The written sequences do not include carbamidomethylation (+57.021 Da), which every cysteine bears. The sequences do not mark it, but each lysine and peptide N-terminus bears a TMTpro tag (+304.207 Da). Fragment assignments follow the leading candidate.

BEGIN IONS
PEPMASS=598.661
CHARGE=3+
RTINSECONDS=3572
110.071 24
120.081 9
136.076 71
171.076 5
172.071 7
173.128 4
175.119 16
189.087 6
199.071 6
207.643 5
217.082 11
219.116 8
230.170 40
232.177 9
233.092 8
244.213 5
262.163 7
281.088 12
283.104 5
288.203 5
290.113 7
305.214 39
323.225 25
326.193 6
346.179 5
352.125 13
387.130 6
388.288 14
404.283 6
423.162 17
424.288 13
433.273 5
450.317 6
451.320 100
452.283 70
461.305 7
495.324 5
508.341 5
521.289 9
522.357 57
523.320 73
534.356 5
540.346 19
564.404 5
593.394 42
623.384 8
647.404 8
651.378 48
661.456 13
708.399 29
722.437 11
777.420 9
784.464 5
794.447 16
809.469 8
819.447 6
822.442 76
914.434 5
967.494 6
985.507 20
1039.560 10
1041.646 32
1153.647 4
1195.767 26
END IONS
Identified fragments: 451.32: y1 +K | 522.36: y2 +A | 593.39: y3 +A | 722.44: y4 +E | 809.47: y5 +S | 452.28: b1 +F | 523.32: b2 +A | 651.38: b3 +Q | 708.40: b4 +G | 822.44: b5 +N | 985.51: b6 +Y | 967.49: b6-H2O | 424.29: a1 | 495.32: a2 | 623.38: a3 | 794.45: a5 | 172.07: internal GN | 189.09: internal SE-CO | 199.07: internal SE-H2O | 217.08: internal SE | 120.08: Imm-F | 136.08: Imm-Y | 305.21: cleaved tag
Hits: {"FAQGNYSEAAK": 0.99}
Monoisotopic mass: 1792.9605 Da; Cleavages seen: 10 of 10; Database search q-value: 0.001; Precursor neutral mass: 1792.961 Da; Specificity: one end was not made by the enzyme; Residues whose order the peaks leave open: none

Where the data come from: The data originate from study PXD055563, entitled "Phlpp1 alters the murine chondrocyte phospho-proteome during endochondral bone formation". Taxonomy: Mus musculus. Proteins were subjected to digestion with trypsin. Measurements were performed with Orbitrap Fusion Lumos as the instrument.